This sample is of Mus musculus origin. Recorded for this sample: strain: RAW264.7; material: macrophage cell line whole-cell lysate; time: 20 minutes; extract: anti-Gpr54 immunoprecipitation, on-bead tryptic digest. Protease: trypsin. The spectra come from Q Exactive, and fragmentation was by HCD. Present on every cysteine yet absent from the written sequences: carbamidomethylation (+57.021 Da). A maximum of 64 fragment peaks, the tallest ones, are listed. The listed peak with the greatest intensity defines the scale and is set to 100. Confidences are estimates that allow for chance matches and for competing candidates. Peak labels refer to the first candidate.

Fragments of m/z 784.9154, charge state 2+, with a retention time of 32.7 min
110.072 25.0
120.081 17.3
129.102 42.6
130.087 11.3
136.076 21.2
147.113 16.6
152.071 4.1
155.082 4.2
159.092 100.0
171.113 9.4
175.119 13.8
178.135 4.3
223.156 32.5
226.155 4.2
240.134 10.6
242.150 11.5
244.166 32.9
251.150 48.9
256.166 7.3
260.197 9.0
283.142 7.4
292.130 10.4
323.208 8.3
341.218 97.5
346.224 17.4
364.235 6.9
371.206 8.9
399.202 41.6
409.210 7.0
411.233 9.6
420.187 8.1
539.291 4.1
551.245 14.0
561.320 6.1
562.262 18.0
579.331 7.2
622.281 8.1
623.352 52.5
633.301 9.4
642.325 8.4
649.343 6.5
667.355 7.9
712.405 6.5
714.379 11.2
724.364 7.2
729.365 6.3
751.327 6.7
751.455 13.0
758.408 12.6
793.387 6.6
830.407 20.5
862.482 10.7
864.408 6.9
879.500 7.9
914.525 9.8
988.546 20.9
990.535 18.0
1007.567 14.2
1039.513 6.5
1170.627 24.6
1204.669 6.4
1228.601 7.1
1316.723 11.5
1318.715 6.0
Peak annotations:
147.113  y1
244.166  y2
341.218  y3
623.352  y6
751.455  y7
879.500  y8
1007.567  y9
714.379  y12(2+)
562.262  b4
1228.601  b10
129.102  y1-18
130.087  y1-17
226.155  y2-18
323.208  y3-18
862.482  y8-17
990.535  y9-17
155.082  internal PG
283.142  internal PGQ
411.233  internal QKPG
120.081  imm. F
159.092  imm. W
Candidate sequences: {"[Formyl]-LSWFQQKPGQPPK": 0.90}
Monoisotopic mass: 1567.8147 Da
Intensity explained: 49%
Bond coverage: 8 of 12
Residues whose order the peaks leave open: S2-F4, P8-Q10